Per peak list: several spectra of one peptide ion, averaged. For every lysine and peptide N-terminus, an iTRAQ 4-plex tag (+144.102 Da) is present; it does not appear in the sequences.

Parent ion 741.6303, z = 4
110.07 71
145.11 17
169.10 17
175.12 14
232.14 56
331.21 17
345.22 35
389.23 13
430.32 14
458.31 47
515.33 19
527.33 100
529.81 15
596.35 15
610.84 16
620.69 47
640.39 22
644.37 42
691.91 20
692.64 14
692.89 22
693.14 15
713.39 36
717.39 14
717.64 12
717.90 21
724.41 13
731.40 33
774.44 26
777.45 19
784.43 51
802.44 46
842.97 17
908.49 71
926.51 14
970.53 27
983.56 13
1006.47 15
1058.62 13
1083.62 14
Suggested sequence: SLLGESAPALHLNKGT(ph)PSQS(ph)PVVGR
Confidence in the match: secure
Modified residues: phosphorylation on T16 and phosphorylation on S20 | Molecular formula: C117[13C]6H209N35[15N]2O43P2 | Share of listed intensity explained: 74% | Bond coverage: 15 of 24 | Protein: Arf-GAP domain and FG repeat-containing protein 1 (Agfg1, Q8K2K6) | Position in protein: 162-186 | Taxon: Mus musculus | Order taken from the database: P8-A9, L12-N13, K14-T16, P17-S20, P21-V22, V23-G24
Fragment assignments: 175.12 is y(1) | 331.21 is y(3) | 527.33 is y(5) | 1006.47 is y(9) | 232.14 is b(1) | 345.22 is b(2) | 458.31 is b(3) | 515.33 is b(4) | 644.37 is b(5) | 731.40 is b(6) | 802.44 is b(7) | 970.53 is b(9) | 1083.62 is b(10) | 610.84 is b(11)^2 | 724.41 is b(13)^2 | 596.35 is y(6)-H3PO4 | 908.49 is y(9)-H3PO4 | 713.39 is b(6)-H2O | 784.43 is b(7)-H2O | 430.32 is a(3) | 774.44 is a(7) | 169.10 is int AP | 110.07 is immonium H | 145.11 is cleaved tag

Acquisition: organism=Mus musculus. The peptide ions were fragmented by HCD.